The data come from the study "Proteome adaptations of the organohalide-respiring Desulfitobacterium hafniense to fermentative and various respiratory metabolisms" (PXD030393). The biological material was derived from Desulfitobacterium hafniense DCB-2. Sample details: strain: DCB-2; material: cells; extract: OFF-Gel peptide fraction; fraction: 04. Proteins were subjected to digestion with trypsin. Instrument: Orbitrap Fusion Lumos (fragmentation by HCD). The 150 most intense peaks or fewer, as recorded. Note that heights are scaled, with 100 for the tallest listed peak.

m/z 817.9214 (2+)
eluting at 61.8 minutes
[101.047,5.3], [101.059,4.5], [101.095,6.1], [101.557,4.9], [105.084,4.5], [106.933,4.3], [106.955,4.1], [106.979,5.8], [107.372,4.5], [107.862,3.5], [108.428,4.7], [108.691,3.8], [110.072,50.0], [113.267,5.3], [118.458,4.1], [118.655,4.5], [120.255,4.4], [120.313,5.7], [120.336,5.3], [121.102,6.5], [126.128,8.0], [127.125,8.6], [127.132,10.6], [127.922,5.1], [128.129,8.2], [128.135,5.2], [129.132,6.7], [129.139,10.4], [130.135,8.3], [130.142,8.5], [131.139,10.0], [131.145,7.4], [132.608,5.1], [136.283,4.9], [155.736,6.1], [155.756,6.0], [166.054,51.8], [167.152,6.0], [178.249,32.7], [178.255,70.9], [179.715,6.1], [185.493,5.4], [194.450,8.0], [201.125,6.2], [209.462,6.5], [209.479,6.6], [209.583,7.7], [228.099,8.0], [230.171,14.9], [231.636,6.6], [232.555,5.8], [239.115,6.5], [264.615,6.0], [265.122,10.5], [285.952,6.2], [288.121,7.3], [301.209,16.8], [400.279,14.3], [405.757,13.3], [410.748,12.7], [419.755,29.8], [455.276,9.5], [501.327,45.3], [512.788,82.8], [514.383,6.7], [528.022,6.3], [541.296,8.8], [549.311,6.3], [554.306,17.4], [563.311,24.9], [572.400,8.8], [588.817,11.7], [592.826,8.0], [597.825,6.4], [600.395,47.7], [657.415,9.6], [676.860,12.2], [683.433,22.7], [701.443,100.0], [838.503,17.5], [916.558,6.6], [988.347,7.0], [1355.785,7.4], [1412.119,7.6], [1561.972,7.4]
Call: [+229.1629]-AVTVTHADTSTGVM[+15.9949]
Posterior probability: 99%
Molecular formula: C65[13C]4H116N17[15N]O25S | Calculated mass: 1633.8184 Da | Error: +6.0 ppm | Bond coverage: 11 of 13 | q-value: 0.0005 | Taxon: Desulfitobacterium hafniense | Neutral mass: 1633.828 Da
What each peak is: immonium H at 110.072, reporter at 126.128, reporter at 127.125, reporter at 127.132, reporter at 128.129, reporter at 128.135, reporter at 129.132, reporter at 129.139, reporter at 130.135, reporter at 130.142, reporter at 131.139, reporter at 131.145, y1 at 166.054, y2-CH4SO at 201.125, tag ion at 230.171, int(TH) at 239.115, y2 at 265.122, int(ADT) at 288.121, b1 at 301.209, b2 at 400.279, b7²⁺ at 455.276, b3 at 501.327, b8²⁺ at 512.788, b9-H2O²⁺ at 554.306, b9²⁺ at 563.311, a4 at 572.400, b10-H2O²⁺ at 597.825, b4 at 600.395, b12-H2O²⁺ at 676.860, b5-H2O at 683.433, b5 at 701.443, b6 at 838.503